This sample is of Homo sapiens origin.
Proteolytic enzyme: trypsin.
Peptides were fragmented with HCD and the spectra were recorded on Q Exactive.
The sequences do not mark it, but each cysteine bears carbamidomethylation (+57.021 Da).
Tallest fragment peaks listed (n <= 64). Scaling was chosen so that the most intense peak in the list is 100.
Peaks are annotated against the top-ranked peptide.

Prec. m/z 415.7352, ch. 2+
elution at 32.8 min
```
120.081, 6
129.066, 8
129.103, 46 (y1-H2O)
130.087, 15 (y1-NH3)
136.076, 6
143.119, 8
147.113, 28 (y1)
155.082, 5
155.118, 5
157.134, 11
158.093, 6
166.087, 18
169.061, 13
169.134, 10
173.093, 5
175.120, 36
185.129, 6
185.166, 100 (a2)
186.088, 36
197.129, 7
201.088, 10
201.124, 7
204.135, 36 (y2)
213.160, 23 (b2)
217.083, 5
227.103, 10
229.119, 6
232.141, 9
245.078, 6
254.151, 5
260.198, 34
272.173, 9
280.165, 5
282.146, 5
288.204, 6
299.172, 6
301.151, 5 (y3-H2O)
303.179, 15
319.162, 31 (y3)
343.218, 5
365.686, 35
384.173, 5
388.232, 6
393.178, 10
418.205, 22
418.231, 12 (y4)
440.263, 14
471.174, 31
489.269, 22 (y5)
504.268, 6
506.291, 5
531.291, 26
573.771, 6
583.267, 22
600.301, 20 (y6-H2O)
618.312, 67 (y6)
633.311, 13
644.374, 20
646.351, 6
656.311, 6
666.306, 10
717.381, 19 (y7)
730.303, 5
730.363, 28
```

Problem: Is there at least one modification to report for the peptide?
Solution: No, none to report.

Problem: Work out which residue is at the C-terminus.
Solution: K, that is, lysine.

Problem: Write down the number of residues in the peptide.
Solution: Residues: 8.

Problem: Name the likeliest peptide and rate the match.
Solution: LVEAVDGK
Match confidence: very strong

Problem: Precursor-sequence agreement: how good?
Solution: Taking 415.7345 as the calculated m/z, the error equals +1.6 ppm.